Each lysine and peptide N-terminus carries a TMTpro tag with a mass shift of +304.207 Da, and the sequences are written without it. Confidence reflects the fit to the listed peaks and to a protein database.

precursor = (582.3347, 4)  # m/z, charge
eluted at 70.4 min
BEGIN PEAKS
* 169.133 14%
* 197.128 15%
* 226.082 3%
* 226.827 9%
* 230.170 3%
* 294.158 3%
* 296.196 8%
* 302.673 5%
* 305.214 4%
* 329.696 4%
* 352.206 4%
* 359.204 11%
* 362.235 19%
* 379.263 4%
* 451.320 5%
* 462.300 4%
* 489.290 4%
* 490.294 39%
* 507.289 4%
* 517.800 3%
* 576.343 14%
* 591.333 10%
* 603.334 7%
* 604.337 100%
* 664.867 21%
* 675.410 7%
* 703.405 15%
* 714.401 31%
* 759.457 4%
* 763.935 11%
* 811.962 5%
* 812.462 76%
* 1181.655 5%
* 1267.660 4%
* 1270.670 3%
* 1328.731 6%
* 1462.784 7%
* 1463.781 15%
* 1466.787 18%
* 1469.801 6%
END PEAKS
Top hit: GQNVPVVFFNKEPSR, probability 99%
Modifications: only the fixed ones | Chemical formula: C94[13C]14H170N24[15N]4O28 | Precursor mass error: +0.3 ppm | Cleavages seen: 10 of 14 | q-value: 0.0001 | Observed mass: 2325.310 Da
Peak assignments:
* 359.204 = y3+ +PSR
* 517.800 = y6++ +NKE
* 1181.655 = y7+ +F
* 591.333 = y7++
* 1328.731 = y8+ +F
* 664.867 = y8++
* 714.401 = y9++ +V
* 763.935 = y10++ +V
* 812.462 = y11++ +P
* 362.235 = b1+ +G
* 490.294 = b2+ +Q
* 604.337 = b3+ +N
* 703.405 = b4+ +V
* 462.300 = a2+
* 576.343 = a3+
* 675.410 = a4+
* 169.133 = int. VP-CO
* 197.128 = int. VP
* 296.196 = int. VPV
* 305.214 = intact tag

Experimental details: Proteolytic enzyme: trypsin. The instrument in this experiment was Orbitrap Fusion Lumos.